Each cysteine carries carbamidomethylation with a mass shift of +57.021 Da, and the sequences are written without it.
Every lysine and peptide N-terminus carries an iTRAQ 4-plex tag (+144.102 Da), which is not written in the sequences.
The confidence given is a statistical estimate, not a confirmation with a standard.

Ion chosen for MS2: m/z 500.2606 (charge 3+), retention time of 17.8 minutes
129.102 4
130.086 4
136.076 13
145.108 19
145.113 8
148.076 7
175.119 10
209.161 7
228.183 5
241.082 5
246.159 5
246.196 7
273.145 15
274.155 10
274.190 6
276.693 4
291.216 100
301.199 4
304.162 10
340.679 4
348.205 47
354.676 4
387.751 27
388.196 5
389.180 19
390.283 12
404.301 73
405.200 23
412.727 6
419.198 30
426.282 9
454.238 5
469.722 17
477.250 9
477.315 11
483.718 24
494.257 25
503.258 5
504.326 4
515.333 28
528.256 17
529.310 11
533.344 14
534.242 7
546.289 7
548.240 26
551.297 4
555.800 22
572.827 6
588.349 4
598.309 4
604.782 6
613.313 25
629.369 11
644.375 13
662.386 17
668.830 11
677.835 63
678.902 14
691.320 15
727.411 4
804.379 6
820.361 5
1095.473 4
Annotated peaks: 291.216 y1; 404.301 y2; 419.198 b5^2+; 515.333 y3-18; 548.240 b7^2+; 613.313 y8^2+; 494.257 precursor-18^3+; 483.718 b6^2+; 555.800 y7^2+; 145.108 whole tag; 389.180 b2; 528.256 b3-17; 662.386 y4; 273.145 b3^2+; 691.320 b4-17; 533.344 y3; 136.076 Y immonium; 644.375 y4-18; 274.155 b1; 604.782 b8^2+; 274.190 y1-17; 246.159 a1; 820.361 b5-17; 354.676 b4^2+; 1095.473 b7
Match: EDRYEEEIK (prob. 0.99)
Modifications: only the fixed ones | Calculated monoisotopic mass: 1497.7555 Da | Precursor mass error: +3.0 ppm | Backbone bonds with an ion: 8 of 8 | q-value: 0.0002 | Species: Homo sapiens | Measured neutral mass: 1497.760 Da | Order not fixed by the main ion series: none

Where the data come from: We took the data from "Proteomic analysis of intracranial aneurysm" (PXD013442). The sample is from Homo sapiens. Enzymatic digestion was performed using trypsin. Mass spectrometer: LTQ Orbitrap. Fragmentation method: HCD.